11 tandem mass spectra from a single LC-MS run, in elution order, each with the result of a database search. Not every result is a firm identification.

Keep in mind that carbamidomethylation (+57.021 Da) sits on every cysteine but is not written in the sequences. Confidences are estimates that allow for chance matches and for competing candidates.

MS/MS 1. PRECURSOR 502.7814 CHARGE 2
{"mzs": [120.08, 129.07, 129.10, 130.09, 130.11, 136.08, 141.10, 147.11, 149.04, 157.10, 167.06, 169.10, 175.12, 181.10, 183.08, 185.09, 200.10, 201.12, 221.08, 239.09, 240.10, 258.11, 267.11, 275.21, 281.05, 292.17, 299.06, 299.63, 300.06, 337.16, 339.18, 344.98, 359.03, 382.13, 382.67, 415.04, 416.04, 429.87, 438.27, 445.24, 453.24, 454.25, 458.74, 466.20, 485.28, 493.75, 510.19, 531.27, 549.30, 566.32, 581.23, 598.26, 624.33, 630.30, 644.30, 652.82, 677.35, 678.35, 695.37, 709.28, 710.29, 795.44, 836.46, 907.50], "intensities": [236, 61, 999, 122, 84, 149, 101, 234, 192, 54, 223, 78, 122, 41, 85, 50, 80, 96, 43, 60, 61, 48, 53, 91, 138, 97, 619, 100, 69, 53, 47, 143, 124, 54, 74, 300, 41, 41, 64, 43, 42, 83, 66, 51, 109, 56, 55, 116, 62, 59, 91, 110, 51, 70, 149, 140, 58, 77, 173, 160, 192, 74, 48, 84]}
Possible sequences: unidentified
Several fragments fit a peptide of similar m/z: AQHEDQVEQYKK (3+), giving y1 (147.11); b2 (200.10); y2 (275.21); b3 (337.16); y3 (438.27); b4 (466.20); b5 (581.23); y5 (695.37)

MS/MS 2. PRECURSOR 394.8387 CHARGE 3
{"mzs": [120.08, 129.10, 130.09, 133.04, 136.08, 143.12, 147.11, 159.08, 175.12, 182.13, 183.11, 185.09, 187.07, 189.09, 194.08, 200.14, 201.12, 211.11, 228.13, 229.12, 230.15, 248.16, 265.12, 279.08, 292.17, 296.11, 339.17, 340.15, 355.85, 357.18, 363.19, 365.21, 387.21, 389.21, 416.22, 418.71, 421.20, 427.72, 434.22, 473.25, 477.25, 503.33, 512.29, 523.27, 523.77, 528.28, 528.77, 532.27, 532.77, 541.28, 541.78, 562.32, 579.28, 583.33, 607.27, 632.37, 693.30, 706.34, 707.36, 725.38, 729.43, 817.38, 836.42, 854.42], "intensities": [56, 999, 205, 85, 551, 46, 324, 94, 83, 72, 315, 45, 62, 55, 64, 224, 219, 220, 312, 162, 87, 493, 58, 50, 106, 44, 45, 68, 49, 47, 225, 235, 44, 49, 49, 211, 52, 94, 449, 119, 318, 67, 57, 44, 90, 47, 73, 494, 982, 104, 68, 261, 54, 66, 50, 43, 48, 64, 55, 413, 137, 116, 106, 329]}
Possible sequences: no peptide assigned

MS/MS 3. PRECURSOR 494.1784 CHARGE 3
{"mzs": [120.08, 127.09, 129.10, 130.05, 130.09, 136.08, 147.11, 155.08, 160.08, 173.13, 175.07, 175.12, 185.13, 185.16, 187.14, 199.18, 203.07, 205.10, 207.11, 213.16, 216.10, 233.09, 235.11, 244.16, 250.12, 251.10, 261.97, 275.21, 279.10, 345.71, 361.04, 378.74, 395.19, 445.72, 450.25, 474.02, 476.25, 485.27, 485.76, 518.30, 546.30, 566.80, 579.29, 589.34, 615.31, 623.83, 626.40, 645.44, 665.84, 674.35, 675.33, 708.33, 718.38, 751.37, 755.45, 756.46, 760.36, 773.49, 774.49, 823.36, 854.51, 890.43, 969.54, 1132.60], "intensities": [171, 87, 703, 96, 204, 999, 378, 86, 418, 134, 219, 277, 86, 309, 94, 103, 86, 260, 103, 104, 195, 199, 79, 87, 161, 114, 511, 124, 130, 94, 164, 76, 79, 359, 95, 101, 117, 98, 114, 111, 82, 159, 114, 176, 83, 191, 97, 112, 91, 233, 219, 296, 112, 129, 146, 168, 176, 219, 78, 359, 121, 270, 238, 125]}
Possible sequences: not identified

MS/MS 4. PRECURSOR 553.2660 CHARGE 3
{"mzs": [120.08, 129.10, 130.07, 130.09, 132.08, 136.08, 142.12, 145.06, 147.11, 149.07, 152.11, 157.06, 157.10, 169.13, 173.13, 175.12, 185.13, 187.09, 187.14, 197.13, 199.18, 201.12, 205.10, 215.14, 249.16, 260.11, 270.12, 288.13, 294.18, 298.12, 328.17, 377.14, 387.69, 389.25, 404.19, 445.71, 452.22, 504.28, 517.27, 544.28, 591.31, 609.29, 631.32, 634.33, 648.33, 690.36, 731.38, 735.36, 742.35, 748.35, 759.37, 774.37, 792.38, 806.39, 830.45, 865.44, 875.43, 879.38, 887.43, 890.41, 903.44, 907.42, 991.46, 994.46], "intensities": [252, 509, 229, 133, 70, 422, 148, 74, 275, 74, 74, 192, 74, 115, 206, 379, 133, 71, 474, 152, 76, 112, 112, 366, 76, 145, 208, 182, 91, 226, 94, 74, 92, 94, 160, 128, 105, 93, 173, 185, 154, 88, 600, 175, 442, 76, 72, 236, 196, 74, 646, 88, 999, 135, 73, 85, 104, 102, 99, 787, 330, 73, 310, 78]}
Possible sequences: no reliable match
Several fragments fit a peptide of similar m/z: EWGSGSDTLR (2+), giving y1 (175.12); y3 (389.25); y4 (504.28); y5 (591.31); y6 (648.33); y7 (735.36); y8 (792.38)

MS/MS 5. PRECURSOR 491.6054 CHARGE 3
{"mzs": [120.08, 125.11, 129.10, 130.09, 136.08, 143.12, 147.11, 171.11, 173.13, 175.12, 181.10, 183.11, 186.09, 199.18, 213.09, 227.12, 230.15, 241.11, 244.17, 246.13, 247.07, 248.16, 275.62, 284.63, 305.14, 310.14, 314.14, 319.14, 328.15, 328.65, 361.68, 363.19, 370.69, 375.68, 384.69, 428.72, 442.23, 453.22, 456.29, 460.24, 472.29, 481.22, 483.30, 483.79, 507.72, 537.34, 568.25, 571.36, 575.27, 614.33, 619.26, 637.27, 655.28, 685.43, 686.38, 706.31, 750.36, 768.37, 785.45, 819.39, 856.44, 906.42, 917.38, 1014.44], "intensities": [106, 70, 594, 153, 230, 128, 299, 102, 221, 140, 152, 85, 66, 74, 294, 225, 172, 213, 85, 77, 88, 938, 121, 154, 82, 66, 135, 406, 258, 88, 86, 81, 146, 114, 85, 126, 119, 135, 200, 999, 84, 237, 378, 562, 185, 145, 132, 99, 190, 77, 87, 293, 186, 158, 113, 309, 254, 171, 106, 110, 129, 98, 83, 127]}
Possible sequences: no confident match

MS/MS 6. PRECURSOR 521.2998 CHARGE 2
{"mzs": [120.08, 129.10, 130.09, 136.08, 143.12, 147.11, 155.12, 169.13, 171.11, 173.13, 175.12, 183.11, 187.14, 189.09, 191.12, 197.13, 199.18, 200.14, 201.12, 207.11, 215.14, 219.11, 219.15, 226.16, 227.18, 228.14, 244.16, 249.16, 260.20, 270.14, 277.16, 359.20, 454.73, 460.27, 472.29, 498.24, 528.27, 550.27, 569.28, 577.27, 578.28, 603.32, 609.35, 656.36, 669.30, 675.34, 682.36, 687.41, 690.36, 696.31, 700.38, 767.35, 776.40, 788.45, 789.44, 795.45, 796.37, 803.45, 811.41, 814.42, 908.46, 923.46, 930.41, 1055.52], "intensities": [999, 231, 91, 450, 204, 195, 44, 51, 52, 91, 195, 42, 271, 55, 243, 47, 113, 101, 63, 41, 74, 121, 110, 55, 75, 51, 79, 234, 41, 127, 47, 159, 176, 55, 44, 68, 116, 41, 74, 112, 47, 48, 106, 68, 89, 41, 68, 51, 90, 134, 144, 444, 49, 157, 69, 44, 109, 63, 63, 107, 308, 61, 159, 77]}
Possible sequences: unknown
Several fragments fit a peptide of similar m/z: FASTVFPSDHIPSR (3+), giving y1 (175.12); b2 (219.11); y3 (359.20); y4 (472.29); y7 (811.41); y8 (908.46); y9 (1055.52)

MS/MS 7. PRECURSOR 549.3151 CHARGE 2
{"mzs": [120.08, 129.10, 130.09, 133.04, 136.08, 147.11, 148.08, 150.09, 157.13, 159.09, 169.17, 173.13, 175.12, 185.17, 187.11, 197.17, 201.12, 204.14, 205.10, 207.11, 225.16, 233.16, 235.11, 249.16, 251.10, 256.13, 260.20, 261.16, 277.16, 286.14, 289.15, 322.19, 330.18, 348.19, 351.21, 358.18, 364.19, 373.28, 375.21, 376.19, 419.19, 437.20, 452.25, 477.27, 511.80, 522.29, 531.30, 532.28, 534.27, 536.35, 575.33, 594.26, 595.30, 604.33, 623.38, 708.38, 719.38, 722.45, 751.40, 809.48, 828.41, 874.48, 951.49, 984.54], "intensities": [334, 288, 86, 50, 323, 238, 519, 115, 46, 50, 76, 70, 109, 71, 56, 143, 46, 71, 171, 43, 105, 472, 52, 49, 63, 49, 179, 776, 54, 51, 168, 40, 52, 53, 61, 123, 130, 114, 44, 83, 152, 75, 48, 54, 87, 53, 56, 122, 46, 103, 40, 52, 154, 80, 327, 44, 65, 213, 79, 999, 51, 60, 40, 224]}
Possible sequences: unidentified

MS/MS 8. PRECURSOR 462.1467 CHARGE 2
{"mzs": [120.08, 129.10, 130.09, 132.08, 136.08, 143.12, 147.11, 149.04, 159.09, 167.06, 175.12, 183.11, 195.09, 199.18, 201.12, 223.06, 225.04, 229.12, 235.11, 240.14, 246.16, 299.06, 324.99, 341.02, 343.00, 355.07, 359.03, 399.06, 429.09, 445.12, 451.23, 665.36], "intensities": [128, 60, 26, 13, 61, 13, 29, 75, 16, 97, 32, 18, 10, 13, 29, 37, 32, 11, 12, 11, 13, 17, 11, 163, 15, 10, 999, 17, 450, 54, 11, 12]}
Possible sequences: unknown

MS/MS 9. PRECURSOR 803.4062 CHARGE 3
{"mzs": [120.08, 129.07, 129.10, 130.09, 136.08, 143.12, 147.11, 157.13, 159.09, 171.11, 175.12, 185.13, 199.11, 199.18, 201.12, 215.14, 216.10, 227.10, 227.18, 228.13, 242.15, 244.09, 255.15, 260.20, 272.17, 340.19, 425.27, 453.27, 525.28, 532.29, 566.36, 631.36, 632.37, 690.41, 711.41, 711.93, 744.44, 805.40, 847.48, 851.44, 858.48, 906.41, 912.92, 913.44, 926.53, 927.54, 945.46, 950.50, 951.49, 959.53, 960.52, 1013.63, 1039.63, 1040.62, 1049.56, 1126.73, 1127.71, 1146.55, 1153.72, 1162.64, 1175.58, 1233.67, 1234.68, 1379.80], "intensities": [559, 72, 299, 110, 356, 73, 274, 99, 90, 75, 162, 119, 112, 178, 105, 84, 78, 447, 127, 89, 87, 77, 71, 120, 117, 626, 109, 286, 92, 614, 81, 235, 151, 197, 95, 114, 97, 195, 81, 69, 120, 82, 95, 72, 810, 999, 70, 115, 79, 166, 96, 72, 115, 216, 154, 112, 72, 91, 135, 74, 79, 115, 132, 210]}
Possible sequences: none found

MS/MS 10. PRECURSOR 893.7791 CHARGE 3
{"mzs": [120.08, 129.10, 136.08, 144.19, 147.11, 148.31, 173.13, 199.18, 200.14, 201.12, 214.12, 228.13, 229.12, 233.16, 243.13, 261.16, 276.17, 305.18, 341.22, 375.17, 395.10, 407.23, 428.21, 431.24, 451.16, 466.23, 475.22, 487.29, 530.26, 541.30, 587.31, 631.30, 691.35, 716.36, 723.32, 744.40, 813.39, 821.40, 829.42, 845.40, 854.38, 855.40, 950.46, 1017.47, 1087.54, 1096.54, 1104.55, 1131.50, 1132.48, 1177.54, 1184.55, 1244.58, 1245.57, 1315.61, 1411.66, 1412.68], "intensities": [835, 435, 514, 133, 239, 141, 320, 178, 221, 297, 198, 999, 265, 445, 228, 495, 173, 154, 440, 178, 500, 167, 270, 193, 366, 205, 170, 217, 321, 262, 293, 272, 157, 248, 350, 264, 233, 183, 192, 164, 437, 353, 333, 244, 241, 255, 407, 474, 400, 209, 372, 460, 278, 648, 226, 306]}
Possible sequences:
  MGLIFEVAEGGFLDIDVEITGPDNK: 0.90
PTMs: none
Peak assignments: imm F (120.08); y2 (261.16); y1-H2O (129.10); b11 (1104.55); y5 (530.26); y6 (631.30); y8-H2O(2+) (428.21); y7 (744.40); y10 (1087.54); y1 (147.11); b6 (691.35)

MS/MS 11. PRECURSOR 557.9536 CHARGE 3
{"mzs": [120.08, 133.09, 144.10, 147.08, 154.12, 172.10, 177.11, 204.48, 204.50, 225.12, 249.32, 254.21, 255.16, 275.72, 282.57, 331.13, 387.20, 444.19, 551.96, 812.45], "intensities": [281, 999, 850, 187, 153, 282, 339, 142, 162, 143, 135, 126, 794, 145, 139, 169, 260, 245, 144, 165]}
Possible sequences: no reliable match

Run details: The sample was prepared from Homo sapiens. Recorded for this sample: strain: MDA-MB-231; material: cells; health: breast adenocarcinoma; medium: DMEM with 10% fetal bovine serum. The protein sample was treated with trypsin for digestion. Fragment spectra were generated by HCD and measured on Orbitrap Exploris 240.